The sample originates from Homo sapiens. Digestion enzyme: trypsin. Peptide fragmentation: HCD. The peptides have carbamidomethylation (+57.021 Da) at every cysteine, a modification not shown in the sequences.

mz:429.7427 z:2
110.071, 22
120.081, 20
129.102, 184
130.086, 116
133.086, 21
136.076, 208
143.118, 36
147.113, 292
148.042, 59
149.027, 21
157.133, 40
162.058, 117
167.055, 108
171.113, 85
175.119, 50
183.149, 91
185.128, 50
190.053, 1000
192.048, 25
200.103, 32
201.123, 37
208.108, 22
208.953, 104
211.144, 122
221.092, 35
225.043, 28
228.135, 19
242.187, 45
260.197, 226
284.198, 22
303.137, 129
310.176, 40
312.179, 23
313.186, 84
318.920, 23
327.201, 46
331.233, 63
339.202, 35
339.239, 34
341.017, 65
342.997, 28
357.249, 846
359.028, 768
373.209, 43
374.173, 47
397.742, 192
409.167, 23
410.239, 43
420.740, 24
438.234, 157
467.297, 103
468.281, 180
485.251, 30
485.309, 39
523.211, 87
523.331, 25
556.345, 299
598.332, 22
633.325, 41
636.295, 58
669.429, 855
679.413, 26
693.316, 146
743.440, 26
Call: [Acetyl]-M[Oxidation]LAQPLK (99%)
Precursor error: +3.2 ppm
Share of listed intensity explained: 69%
Cleavages seen: 6 of 6
From protein: Serine hydroxymethyltransferase, cytosolic (SHMT1, P34896)
Position in protein: 21-27
Organism: Homo sapiens
Peak annotations:
m/z 129.102: y1-H2O
m/z 130.086: y1-NH3
m/z 147.113: y1
m/z 157.133: internal LA-CO
m/z 162.058: a1
m/z 183.149: internal PL-CO
m/z 185.128: internal LA
m/z 190.053: b1
m/z 200.103: internal AQ
m/z 211.144: internal PL
m/z 242.187: y2-H2O
m/z 260.197: y2
m/z 303.137: b2
m/z 310.176: b3-CH4SO
m/z 313.186: internal LAQ
m/z 339.202: internal QPL
m/z 339.239: y3-H2O
m/z 357.249: y3
m/z 374.173: b3
m/z 397.742: precursor-CH4SO^2+
m/z 410.239: internal LAQP
m/z 420.740: precursor-H2O^2+
m/z 438.234: b4-CH4SO
m/z 467.297: y4-H2O
m/z 468.281: y4-NH3
m/z 485.309: y4
m/z 556.345: y5
m/z 669.429: y6